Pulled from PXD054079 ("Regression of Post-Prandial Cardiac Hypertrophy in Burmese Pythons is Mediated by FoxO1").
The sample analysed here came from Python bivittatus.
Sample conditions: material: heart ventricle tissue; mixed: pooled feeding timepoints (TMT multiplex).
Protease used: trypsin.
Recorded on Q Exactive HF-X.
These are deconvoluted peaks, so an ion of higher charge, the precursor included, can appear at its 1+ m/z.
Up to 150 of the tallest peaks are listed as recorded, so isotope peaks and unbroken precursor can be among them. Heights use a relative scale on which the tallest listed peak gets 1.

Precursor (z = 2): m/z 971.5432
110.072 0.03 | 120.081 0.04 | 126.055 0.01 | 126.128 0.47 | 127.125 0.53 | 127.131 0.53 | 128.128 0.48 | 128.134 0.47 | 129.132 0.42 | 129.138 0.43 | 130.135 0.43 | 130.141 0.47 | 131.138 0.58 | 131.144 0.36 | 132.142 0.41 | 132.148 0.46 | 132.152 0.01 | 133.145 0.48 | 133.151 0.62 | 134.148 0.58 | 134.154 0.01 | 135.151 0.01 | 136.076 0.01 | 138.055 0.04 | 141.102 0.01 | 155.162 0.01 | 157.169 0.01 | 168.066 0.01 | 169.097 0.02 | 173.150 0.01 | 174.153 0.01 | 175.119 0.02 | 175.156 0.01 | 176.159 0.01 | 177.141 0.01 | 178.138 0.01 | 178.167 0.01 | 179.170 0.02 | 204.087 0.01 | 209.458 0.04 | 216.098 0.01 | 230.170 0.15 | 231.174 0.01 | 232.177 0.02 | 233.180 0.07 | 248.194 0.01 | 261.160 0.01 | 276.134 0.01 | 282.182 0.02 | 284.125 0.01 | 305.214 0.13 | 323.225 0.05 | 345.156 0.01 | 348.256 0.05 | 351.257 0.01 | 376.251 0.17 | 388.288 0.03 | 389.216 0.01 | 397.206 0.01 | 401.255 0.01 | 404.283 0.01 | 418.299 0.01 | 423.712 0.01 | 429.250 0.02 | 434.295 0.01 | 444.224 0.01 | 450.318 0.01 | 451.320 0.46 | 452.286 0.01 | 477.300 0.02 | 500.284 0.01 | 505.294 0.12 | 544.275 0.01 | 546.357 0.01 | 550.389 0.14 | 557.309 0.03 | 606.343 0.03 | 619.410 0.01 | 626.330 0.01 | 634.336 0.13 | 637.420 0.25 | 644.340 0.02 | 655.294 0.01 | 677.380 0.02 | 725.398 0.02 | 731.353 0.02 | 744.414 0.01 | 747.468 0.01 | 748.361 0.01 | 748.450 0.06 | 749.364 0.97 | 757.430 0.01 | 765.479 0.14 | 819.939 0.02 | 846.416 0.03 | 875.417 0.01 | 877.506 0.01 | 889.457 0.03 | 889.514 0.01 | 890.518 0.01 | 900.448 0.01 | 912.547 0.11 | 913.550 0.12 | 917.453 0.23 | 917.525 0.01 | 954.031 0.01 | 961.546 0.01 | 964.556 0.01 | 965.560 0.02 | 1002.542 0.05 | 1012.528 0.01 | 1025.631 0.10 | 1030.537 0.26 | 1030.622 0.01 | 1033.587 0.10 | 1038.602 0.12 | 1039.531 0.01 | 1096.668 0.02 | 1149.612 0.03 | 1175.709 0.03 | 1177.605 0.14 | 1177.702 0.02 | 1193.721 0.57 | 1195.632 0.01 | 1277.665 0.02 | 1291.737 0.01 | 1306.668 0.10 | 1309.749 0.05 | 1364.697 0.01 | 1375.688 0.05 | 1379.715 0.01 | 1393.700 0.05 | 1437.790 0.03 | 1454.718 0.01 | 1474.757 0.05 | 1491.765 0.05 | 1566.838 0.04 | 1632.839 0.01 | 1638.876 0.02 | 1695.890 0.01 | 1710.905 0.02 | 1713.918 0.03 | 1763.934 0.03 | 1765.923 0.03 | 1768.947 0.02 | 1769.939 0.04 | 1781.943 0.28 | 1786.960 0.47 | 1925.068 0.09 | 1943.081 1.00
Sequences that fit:
* (tmtpro)-AEEDPALFQSVK(tmtpro), probability 0.99
Mods: a TMTpro tag on the N-terminus and a TMTpro tag on K12
Theoretical neutral mass: 1941.0704 Da
Error: +0.7 ppm
Share of listed intensity explained: 78%
Cleavages seen: 11 of 11
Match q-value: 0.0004
From protein: Phosphatidylinositol transfer protein beta isoform (LOC103050265, A0A9F3QVG6)
Protein's organism: Python bivittatus
Stretches of unproven order: none
Matched peaks:
ion	m/z
y1	451.320
y2	550.389
y3	637.420
y4	765.479
y5	912.547
y6	1025.631
y7	1096.668
y8	1193.721
y10	1437.790
y11	1566.838
b1	376.251
b2	505.294
b3	634.336
b4	749.364
b5	846.416
b6	917.453
b7	1030.537
b8	1177.605
b11	1491.765
y1-NH3	434.295
y3-H2O	619.410
y4-H2O	747.468
y4-NH3	748.450
y8-H2O	1175.709
b4-H2O	731.353
b7-H2O	1012.528
a1	348.256
a2	477.300
a3	606.343
a6	889.457
a7	1002.542
a8	1149.612
internal PA-CO	141.102
internal PA	169.097
internal QS	216.098
internal LF	261.160
internal FQ	276.134
internal PAL	282.182
internal DPA	284.125
internal LFQ	389.216
internal DPAL	397.206
internal PALF	429.250
internal PALFQ	557.309
internal PALFQS	644.340
imm. F	120.081
cleaved tag	305.214
reporter ion	126.128
reporter ion	127.125
reporter ion	127.131
reporter ion	128.128
reporter ion	128.134
reporter ion	129.132
reporter ion	129.138
reporter ion	130.135
reporter ion	130.141
reporter ion	131.138
reporter ion	131.144
reporter ion	132.142
reporter ion	132.148
reporter ion	132.152
reporter ion	133.145
reporter ion	133.151
reporter ion	134.148
reporter ion	134.154
reporter ion	135.151
y5 isotope	913.550